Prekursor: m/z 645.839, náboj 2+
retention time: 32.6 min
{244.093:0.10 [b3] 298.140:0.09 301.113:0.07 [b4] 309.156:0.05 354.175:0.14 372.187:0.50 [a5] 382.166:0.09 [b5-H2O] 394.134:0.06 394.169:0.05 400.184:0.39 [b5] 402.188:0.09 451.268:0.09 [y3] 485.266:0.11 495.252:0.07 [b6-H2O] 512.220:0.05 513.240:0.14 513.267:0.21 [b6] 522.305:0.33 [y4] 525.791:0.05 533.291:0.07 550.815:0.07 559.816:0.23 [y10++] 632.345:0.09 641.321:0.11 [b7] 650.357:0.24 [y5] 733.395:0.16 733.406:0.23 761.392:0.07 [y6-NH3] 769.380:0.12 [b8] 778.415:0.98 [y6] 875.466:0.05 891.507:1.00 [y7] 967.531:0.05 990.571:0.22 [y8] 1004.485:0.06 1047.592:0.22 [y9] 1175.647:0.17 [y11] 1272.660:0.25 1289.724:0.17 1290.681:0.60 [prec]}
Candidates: {"N(deam)GAGVIQQAYLR": "99%"}
PTMs: deamidation on N1
Elemental formula: C56H91N17O18
Monoisotopic mass: 1289.6728 Da
Intensity explained: 74%
Cleavages seen: 9 of 11
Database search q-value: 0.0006
Protein match: TonB-dependent receptor (CCNA_00858, A0A0H3C6P3)
Location: 287-298
Taxon: Caulobacter vibrioides
Order not fixed by the main ion series: Y10-R12

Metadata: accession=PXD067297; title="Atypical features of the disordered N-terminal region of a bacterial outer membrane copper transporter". Origin (species): Caulobacter vibrioides NA1000. Conditions of this sample: strain: NA1000; medium: PYE. The sample was digested using trypsin. What were the spectra measured on? timsTOF Pro.